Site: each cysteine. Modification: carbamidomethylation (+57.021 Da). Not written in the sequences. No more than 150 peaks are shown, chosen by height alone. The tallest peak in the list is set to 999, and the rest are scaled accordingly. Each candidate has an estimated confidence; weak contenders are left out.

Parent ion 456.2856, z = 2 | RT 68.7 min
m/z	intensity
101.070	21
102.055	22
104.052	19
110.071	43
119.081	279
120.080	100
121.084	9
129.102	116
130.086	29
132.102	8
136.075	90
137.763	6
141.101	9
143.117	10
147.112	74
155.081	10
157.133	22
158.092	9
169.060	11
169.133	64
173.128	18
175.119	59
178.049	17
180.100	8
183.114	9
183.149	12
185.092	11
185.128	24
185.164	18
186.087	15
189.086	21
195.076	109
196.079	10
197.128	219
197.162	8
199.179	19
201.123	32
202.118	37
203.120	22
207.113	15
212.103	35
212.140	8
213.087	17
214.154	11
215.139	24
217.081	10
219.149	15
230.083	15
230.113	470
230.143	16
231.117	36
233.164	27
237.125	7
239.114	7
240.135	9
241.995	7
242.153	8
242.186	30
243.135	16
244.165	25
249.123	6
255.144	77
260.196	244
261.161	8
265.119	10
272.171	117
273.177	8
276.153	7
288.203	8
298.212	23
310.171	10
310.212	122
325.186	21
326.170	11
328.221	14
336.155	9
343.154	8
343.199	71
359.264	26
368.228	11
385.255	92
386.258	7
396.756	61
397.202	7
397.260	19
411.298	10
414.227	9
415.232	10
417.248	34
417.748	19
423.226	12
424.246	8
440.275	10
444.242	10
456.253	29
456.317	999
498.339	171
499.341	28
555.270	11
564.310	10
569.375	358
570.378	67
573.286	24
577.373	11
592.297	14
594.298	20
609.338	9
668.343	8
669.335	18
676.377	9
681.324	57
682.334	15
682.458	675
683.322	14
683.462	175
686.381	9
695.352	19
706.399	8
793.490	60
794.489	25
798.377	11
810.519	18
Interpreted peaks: y1 +R = 175.119, y2 +P = 272.171, y3 +L = 385.255, y4 +L = 498.339, y5 +A = 569.375, y6 +L = 682.458, y7 +Q = 810.519, b2 +TQ = 230.113, b3 +L = 343.199, y1-NH3 = 158.092, y2-NH3 = 255.144, y3-NH3 = 368.228, y7-NH3 = 793.490, b2-H2O = 212.103, b2-NH3 = 213.087, b3-H2O = 325.186, b3-NH3 = 326.170, a2 = 202.118, int. LA-CO = 157.133, int. LA = 185.128, int. LAL = 298.212, int. LALL = 411.298, imm(Q) = 101.070, b2 M+1 = 231.117, y2 M+1 = 273.177, y3 M+1 = 386.258, y4 M+1 = 499.341, y5 M+1 = 570.378, y6 M+1 = 683.462, y7-NH3 M+1 = 794.489
Sequence: TQLALLPR
Posterior probability: 99%
Close rivals: none found
Mods: none | Explained intensity: 43% | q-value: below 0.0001 | Observed mass: 910.557 Da

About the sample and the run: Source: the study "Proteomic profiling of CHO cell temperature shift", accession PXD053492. Sample species: Cricetulus griseus. Recorded for this sample: strain: CHO-K1 (monoclonal antibody producing); material: cells; medium: SFM-II; treatment: temperature shift to 31 °C. The sample was digested using trypsin. Mass spectrometer Orbitrap Eclipse, fragmentation HCD.